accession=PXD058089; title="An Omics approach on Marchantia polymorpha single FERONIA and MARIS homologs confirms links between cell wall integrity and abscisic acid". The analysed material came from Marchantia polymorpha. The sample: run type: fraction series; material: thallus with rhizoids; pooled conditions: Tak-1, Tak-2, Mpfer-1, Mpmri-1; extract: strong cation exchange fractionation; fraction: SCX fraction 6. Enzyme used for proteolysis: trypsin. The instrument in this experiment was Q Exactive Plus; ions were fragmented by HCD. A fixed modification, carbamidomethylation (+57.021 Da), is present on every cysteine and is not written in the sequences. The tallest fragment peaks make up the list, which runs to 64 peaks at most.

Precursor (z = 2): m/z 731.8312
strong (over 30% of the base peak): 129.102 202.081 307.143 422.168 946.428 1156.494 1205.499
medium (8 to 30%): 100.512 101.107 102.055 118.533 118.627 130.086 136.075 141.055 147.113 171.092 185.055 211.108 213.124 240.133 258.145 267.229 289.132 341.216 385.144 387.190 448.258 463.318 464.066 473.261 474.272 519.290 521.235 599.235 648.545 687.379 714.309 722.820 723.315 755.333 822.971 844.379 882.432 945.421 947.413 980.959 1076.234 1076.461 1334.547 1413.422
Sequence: KEETGYSFVDCK
Estimated confidence: 0.99
Could also be: none found
PTMs: only the fixed ones
Error: +2.2 ppm
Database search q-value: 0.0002
Protein's organism: Marchantia polymorpha
Observed mass: 1461.648 Da
Residues whose order the peaks leave open: T4-Y6, S7-F8
Ions assigned: 147.113 y1 | 307.143 y2 | 422.168 y3 | 521.235 y4 | 755.333 y6 | 1076.461 y9 | 1205.499 y10 | 1334.547 y11 | 258.145 b2 | 387.190 b3 | 1156.494 b10 | 129.102 y1-H2O | 130.086 y1-NH3 | 289.132 y2-H2O | 240.133 b2-H2O | 101.107 a1 | 722.820 parent-H2O^2 | 723.315 parent-NH3^2 | 102.055 imm. E | 136.075 imm. Y